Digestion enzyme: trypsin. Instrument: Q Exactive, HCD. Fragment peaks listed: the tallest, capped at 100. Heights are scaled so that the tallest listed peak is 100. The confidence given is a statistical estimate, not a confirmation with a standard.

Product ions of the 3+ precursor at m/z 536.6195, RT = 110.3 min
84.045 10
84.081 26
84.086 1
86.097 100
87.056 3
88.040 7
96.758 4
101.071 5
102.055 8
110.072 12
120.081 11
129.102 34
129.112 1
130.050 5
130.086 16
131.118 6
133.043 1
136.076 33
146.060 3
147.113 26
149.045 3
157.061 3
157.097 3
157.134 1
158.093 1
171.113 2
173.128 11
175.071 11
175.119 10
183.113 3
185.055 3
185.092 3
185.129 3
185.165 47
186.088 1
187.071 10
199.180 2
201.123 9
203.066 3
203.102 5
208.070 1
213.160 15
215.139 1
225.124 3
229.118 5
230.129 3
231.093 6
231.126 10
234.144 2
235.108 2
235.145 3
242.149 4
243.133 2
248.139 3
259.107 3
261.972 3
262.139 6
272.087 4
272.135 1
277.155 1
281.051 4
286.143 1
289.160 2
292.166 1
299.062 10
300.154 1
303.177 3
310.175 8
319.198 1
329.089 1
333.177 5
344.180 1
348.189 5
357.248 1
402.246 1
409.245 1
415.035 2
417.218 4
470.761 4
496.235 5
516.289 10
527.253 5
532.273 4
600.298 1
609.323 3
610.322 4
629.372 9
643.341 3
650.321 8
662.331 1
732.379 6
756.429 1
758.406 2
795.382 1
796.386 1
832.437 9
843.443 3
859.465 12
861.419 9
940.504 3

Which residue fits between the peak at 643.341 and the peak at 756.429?
Measured gap 113.088 versus residue mass 113.084: a match to leucine or isoleucine (L/I).

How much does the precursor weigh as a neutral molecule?
It comes to 1606.837 Da, via (m/z − 1.00728) × 3.

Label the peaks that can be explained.
147.113: y1 | 310.175: y2 | 409.245: y3 | 643.341: y5 | 756.429: y6 | 940.504: y8 | 470.761: y8^2 | 203.066: b2 | 600.298: b11^2 | 129.102: y1-H2O | 130.086: y1-NH3 | 292.166: y2-H2O | 185.055: b2-H2O | 272.087: b3-H2O | 650.321: b6-H2O | 88.040: a1 | 175.071: a2 | 348.189: int(LYA) | 532.273: int(PSLYA) | 84.081: Imm-K-NH3 | 86.097: Imm-L/I | 110.072: Imm-H | 136.076: Imm-Y

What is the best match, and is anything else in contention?
DSSIKHPSLYAVYK
Conf.: 99%

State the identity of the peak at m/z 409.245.
You are looking at y3 at m/z 409.245, which corresponds to the last 3 residues (VYK), charge 1+.